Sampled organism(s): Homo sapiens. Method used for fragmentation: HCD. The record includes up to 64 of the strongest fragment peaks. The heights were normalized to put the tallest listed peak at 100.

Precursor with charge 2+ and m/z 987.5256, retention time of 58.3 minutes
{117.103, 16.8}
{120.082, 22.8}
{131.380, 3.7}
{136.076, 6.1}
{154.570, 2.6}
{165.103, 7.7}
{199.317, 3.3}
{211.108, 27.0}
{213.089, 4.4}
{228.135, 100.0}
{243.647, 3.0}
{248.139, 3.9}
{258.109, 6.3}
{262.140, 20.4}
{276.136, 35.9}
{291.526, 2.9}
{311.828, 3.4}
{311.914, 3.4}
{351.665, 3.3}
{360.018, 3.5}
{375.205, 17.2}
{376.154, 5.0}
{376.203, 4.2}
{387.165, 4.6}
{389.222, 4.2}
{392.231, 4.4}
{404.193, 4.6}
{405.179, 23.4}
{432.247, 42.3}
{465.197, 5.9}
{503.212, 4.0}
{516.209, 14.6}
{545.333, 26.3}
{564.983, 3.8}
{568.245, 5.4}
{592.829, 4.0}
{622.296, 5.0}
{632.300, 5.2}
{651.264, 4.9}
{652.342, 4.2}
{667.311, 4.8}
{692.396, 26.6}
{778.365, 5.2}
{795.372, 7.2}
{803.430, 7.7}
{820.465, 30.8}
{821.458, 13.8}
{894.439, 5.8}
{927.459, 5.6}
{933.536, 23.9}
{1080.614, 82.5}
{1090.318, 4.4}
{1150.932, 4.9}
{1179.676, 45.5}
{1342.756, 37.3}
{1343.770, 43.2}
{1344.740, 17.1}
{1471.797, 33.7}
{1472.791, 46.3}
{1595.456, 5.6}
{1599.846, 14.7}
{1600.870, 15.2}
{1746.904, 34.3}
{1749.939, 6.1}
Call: VQFQEYVFLQFLGLDK - high, 99%
Formula: C96H140N20O25; Calculated mass: 1973.0299 Da; Error: +3.4 ppm; Backbone bonds with an ion: 13 of 15; Source protein: Growth/differentiation factor 3 (GDF3, Q9NR23); Protein positions: 22-37; Taxon: Homo sapiens; Order taken from the database: V1-Q2, D15-K16
Peak assignments:
- immonium F, 120.082
- immonium Y, 136.076
- b2-17, 211.108
- b2, 228.135
- int. QF-28, 248.139
- int. QE, 258.109
- y2, 262.140
- int. QF, 276.136
- b3, 375.205
- int. FLQ, 389.222
- int. QFQ, 404.193
- int. FQE, 405.179
- y4, 432.247
- y5, 545.333
- int. FQEY, 568.245
- b5, 632.300
- y6, 692.396
- b6, 795.372
- y7-17, 803.430
- y7, 820.465
- b7, 894.439
- y8, 933.536
- y9, 1080.614
- y10, 1179.676
- y11, 1342.756
- y11 isotope, 1343.770
- y12, 1471.797
- y12 isotope, 1472.791
- b13, 1599.846
- y14, 1746.904